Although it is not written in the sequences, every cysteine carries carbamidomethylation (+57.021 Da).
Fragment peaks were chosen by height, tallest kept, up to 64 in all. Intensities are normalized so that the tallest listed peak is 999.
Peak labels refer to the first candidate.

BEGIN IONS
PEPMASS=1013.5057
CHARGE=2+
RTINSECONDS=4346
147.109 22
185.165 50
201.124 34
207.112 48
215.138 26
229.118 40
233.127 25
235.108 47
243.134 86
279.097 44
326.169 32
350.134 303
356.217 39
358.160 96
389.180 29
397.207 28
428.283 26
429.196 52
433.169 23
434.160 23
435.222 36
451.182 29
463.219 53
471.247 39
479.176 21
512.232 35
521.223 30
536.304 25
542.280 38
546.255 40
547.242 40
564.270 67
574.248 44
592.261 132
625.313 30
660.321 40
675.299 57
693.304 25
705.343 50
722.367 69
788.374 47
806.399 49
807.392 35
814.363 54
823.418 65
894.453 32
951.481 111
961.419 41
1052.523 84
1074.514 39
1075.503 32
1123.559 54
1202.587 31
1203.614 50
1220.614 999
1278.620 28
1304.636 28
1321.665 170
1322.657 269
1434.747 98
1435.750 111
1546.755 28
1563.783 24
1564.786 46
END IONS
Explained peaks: 201.124 internal DL-CO, 207.112 a2, 215.138 internal LT, 229.118 internal DL, 235.108 b2, 243.134 internal LE, 279.097 internal YD, 350.134 b3, 356.217 internal LEL, 358.160 internal DLE, 435.222 a4, 463.219 b4, 471.247 internal DLEL, 521.223 internal YDLE, 536.304 y4, 574.248 b5-H2O, 592.261 b5, 705.343 b6, 722.367 y6, 788.374 b7-H2O, 806.399 b7, 823.418 y7, 894.453 y8, 951.481 y9, 1052.523 y10, 1123.559 y11, 1220.614 y12, 1304.636 b13, 1321.665 y13, 1434.747 y14, 1435.750 y14 iso1, 1546.755 y15-NH3, 1563.783 y15
First choice: AYDLELTPATGATGEEFLK
Assignment confidence: 0.99
Chemical formula: C91H140N20O32
Precursor error: +1.3 ppm
Explained intensity: 70%
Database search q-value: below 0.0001
Protein match: Prenylcysteine lyase domain-containing protein (SMACR_06050, A0A8S8ZK22)
Residues: 203-221
Observed mass: 2024.997 Da
Order taken from the database: A1-Y2, G14-E15, E16-K19

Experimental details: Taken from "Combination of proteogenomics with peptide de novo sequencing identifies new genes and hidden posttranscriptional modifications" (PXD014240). Species of origin: Sordaria macrospora. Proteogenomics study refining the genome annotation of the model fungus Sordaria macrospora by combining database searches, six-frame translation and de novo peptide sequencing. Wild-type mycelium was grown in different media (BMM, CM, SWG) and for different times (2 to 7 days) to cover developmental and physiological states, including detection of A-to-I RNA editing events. Conditions of this sample: strain: R19027 (wild type); genotype: wild type; genome: PRJNA391581; material: mycelium; time: 7 days; medium: BMM liquid medium; method: trypsin digestion, pH 8. Digestion: trypsin.